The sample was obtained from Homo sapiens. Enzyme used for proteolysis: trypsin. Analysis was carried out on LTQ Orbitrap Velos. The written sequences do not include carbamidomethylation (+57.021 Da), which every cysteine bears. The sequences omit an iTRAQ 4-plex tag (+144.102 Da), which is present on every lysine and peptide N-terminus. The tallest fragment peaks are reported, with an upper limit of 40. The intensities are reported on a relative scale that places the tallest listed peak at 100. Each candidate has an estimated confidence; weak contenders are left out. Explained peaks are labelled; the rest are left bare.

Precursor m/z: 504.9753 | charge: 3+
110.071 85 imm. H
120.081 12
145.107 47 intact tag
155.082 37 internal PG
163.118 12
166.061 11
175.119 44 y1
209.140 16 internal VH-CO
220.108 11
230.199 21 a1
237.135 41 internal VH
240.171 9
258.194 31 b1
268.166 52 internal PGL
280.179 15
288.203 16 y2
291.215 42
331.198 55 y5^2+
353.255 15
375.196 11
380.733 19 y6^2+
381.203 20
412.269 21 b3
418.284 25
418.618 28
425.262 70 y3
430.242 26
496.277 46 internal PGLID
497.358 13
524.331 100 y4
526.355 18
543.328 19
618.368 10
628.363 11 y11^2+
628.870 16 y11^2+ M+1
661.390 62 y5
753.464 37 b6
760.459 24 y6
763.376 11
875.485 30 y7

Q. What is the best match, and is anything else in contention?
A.
#1 LPGLIDVHVHLR [almost certain]

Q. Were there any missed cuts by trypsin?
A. No.

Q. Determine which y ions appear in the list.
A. y1, y2, y3, y4, y5, y6, y7 and y11.

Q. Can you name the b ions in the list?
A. b1, b3 and b6.

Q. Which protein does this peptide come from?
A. Multifunctional protein CAD (CAD, P27708), residues 1464 to 1475.